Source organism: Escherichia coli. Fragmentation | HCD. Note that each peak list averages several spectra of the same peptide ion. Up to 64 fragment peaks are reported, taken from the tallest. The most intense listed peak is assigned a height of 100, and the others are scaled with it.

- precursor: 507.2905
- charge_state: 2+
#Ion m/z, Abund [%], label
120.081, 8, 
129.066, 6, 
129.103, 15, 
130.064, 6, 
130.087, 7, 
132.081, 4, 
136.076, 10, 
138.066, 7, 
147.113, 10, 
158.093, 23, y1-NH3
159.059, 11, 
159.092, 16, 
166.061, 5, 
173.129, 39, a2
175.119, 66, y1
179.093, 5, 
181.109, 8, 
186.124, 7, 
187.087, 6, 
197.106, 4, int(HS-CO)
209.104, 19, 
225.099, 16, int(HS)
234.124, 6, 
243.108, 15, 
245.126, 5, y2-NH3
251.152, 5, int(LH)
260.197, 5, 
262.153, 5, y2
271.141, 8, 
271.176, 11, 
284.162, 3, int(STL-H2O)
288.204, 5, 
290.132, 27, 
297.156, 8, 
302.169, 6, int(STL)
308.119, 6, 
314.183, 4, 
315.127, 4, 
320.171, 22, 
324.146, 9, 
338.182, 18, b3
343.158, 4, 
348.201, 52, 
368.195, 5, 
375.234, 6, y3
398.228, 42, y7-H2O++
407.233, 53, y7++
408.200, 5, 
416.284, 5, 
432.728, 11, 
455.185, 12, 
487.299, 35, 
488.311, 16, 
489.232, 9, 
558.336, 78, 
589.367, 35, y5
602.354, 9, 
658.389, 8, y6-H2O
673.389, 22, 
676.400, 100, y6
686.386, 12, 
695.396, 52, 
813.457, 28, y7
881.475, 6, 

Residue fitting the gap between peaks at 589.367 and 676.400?
A residue mass of 87.032, that of serine (S), matches the observed gap of 87.033.

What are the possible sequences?
* SLHSTLLSR [very strong]